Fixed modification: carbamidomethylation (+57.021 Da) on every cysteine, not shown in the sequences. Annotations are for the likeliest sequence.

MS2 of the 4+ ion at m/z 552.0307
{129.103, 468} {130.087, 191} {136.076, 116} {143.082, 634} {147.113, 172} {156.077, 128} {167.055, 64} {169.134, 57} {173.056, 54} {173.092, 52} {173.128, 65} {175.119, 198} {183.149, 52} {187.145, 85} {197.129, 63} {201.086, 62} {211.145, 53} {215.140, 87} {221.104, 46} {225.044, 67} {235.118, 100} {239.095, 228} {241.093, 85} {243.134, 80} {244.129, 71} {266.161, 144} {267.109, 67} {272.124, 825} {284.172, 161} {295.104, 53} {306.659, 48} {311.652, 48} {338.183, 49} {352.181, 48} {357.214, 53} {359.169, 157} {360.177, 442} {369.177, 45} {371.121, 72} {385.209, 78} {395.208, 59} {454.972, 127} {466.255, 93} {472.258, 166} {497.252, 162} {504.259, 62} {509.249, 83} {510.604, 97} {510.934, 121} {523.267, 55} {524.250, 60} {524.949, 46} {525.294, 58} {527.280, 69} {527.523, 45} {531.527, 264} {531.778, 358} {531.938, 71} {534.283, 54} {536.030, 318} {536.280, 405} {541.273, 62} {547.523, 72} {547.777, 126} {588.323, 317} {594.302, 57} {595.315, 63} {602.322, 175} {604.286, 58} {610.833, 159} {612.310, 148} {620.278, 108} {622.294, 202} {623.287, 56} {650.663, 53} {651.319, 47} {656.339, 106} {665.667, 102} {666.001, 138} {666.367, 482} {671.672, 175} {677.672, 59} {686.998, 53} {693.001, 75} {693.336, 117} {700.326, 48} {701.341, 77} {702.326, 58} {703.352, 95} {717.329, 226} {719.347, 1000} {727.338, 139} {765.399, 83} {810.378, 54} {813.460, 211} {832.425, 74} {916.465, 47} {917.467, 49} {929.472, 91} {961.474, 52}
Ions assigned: b11++ (666.367); y1-H2O (129.103); precursor-CH4SO++++ isotope (536.280); precursor-CH4SO++++ (536.030); y1-NH3 (130.087); b10++ (602.322); y1 (147.113); b4 (472.258); b8++ (497.252); y2 (284.172); b3 (359.169); y5 (612.310); y2-H2O (266.161); y6 (727.338); precursor-NH3++++ (547.777); precursor-H2O++++ (547.523); b13+++ (531.938); y4 (541.273); y4-NH3 (524.250); y3-H2O (395.208); y5-H2O (594.302); y4-H2O (523.267); y7-CH4SO (810.378); b17+++ (686.998); b16++ (961.474); y5++ (306.659)
Candidates, best first:
1. SDRLMSFRPIKM(ox)DAQEHK | 99%
Monoisotopic mass: 2204.0830 Da
Matched intensity: 30%
Bonds covered: 10 of 17
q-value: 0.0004
Protein: Beta-crystallin B1 (CRYBB1, P53674)
Residues: 133-150
Organism: Homo sapiens
Stretches of unproven order: S1-R3, M5-R8, P9-I10, Q15-E16

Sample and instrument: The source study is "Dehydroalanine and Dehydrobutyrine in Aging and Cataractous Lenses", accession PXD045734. This one is from Homo sapiens. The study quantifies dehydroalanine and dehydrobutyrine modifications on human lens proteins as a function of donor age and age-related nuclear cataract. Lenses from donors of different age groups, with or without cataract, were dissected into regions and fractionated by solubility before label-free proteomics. Sample details: material: lens fiber cells; extract: urea-soluble fraction; lens region: inner nucleus. Digest: trypsin. Spectra were acquired by HCD fragmentation; the instrument was Q Exactive.